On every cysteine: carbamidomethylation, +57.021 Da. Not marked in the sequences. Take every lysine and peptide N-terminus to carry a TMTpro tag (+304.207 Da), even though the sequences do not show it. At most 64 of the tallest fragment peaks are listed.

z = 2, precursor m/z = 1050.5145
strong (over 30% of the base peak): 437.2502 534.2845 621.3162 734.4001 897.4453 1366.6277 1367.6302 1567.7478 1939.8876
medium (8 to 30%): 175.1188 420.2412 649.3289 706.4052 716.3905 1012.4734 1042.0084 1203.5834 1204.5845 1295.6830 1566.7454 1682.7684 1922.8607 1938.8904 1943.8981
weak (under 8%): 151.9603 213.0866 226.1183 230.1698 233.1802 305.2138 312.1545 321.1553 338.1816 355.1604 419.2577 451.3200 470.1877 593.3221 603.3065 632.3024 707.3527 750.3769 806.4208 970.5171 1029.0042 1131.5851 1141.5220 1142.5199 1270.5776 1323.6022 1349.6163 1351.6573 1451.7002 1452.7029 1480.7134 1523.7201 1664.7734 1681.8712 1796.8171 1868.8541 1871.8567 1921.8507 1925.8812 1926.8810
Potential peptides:
#1 NDSIPQEDFTPDVYR - 99%
Matched intensity: 54% | Bonds covered: 12 of 14 | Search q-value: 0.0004 | From protein: 1-phosphatidylinositol 4,5-bisphosphate phosphodiesterase beta-1 (Plcb1, Q9Z1B3) | Species: Mus musculus | Observed mass: 2099.014 Da
Annotated peaks:
ion	m/z
y1	175.12
y2	338.18
y3	437.25
y5	649.33
y6	750.38
y7	897.45
y8	1012.47
y9	1141.52
y11	1366.63
y13	1566.75
b1	419.26
b2	534.28
b3	621.32
b4	734.40
b8	1203.58
b10	1451.70
y2-NH3	321.16
y5-NH3	632.30
b3-H2O	603.31
b4-H2O	716.39
a3	593.32
a4	706.41
parent-NH3 2+	1042.01
internal-PD	213.09
internal-PQ	226.12
internal-PDV	312.15
internal-PQE	355.16
internal-PQED	470.19
cleaved tag	305.21
y9 iso1	1142.52
b8 iso1	1204.58
b10 iso1	1452.70

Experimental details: The biological source of the sample is Mus musculus. Sample conditions: extract: streptavidin-enriched biotinylated proteins; fraction: fraction 2. The proteins had been digested by trypsin. Frag. method: HCD.